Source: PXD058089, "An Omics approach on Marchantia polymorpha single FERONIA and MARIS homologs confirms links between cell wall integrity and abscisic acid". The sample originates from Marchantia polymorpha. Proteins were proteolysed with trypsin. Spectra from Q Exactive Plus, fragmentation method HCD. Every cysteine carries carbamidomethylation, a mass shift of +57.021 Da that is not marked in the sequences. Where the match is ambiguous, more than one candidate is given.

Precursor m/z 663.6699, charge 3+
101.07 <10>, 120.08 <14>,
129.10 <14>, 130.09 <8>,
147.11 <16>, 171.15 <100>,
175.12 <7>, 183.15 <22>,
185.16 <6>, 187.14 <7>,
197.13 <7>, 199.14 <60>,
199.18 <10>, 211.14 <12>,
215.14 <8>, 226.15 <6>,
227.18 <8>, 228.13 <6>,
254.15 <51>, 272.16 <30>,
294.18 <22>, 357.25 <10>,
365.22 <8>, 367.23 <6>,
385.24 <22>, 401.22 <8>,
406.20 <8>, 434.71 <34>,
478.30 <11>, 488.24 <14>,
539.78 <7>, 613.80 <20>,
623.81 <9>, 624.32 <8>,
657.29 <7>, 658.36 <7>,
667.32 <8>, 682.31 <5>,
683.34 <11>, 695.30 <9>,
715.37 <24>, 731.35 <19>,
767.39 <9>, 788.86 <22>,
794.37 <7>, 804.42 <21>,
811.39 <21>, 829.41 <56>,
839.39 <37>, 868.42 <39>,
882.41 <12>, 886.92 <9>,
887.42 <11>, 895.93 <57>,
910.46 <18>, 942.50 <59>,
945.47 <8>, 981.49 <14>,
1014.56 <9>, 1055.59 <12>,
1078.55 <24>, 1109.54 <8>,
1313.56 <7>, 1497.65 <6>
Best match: VVLTDGASHQVDSSDLAFK (prob. 99%)
Formula: C86H137N23O31
Precursor mass error: +1.4 ppm
Intensity explained: 45%
Observed mass: 1987.988 Da
What each peak is: {"101.07": "immonium Q", "120.08": "immonium F", "129.10": "y1-H2O", "130.09": "y1-NH3", "147.11": "y1", "171.15": "a2", "187.14": "internal LT-CO", "197.13": "internal LT-H2O", "199.14": "b2", "215.14": "internal LT", "228.13": "internal QV", "294.18": "y2", "365.22": "y3", "478.30": "y4", "623.81": "y11++", "667.32": "y12++", "731.35": "y14++", "767.39": "y7", "788.86": "y15++", "839.39": "y16++", "882.41": "y8", "886.92": "y17-H2O++", "887.42": "y17-NH3++", "895.93": "y17++", "945.47": "y18++", "981.49": "y9", "1109.54": "y10"}